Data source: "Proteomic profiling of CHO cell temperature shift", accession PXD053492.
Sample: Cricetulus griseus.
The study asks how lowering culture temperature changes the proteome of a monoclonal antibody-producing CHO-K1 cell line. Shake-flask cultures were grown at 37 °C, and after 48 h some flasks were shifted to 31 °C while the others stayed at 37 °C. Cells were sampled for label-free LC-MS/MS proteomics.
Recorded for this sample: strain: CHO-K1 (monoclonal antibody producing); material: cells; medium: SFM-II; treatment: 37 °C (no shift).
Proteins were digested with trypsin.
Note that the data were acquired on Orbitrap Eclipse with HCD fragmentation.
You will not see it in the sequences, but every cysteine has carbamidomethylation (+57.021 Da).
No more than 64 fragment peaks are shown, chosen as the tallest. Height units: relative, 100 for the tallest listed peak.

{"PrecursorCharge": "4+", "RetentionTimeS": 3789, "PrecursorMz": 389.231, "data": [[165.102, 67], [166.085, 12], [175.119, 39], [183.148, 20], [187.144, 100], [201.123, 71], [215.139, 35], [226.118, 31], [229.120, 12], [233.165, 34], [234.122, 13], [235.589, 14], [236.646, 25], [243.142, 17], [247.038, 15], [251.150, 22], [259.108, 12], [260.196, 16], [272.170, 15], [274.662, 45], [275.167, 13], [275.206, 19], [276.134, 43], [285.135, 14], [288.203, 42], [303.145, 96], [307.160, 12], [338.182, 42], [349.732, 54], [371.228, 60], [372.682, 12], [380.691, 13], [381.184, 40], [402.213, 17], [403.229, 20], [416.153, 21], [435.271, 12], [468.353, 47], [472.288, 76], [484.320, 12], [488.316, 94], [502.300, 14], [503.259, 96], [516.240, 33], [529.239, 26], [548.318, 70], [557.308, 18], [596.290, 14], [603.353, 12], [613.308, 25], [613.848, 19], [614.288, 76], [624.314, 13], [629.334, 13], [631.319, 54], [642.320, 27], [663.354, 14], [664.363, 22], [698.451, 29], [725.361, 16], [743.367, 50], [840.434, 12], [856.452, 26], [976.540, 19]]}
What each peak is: 187.14 is a2, 488.32 is y4, 349.73 is y6++, 215.14 is b2, 698.45 is y6, 856.45 is b7, 613.85 is y10++, 976.54 is y8, 275.21 is y2, 557.31 is y9++
ID: LTLLHYDPIVNKK
Confidence: near certain
Monoisotopic mass: 1552.8977 Da
Bond coverage: 7 of 12
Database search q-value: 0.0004
Protein match: Large ribosomal subunit protein bL33m (Mrpl33, A0A8C2N140)
Protein positions: 41-53
Taxon: Cricetulus griseus
Observed mass: 1552.895 Da